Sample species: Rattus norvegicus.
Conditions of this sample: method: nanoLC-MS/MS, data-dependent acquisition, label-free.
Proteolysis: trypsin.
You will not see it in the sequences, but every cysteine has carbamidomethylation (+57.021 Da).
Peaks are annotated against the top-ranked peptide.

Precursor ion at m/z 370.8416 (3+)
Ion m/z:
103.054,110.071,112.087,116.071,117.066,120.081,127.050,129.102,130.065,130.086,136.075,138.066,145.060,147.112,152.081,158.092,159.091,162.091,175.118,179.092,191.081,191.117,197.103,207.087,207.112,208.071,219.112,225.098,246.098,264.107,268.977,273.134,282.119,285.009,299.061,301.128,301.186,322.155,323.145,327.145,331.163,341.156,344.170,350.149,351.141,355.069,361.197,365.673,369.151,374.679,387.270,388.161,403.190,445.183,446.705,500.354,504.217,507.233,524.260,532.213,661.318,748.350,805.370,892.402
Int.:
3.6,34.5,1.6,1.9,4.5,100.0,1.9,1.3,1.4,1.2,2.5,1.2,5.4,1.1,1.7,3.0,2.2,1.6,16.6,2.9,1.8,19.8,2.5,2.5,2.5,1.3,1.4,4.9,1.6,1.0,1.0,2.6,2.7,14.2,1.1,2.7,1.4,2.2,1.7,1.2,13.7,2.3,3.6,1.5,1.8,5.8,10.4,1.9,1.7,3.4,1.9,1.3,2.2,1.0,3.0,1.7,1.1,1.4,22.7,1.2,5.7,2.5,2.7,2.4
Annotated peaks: [(175.118, "y1 +R"), (361.197, "y2 +W"), (524.260, "y3 +Y"), (661.318, "y4 +H"), (331.163, "y4++"), (748.350, "y5 +S"), (374.679, "y5++"), (805.370, "y6 +G"), (403.190, "y6++"), (892.402, "y7 +S"), (446.705, "y7++"), (219.112, "b2 +AF"), (158.092, "y1-NH3"), (344.170, "y2-NH3"), (507.233, "y3-NH3"), (365.673, "y5-H2O++"), (191.117, "a2"), (117.066, "int(SG-CO)"), (127.050, "int(SG-H2O)"), (145.060, "int(SG)"), (197.103, "int(SH-CO)"), (207.087, "int(SH-H2O)"), (225.098, "int(SH)"), (264.107, "int(GSH-H2O)"), (273.134, "int(HY-CO)"), (282.119, "int(GSH)"), (301.128, "int(HY)"), (322.155, "int(YW-CO)"), (350.149, "int(YW)"), (369.151, "int(SGSH)"), (388.161, "int(SHY)"), (445.183, "int(GSHY)"), (110.071, "H immonium"), (112.087, "R-NH3 immonium"), (120.081, "F immonium"), (136.075, "Y immonium"), (159.091, "W immonium")]
Plausible peptides: {"AFSGSHYWR": 0.99}
Mods: none | Precursor mass error: -1.2 ppm | Bond coverage: 7 of 8 | Taxon: Rattus norvegicus | Precursor neutral mass: 1109.503 Da | Peptide ends: one end was not made by the enzyme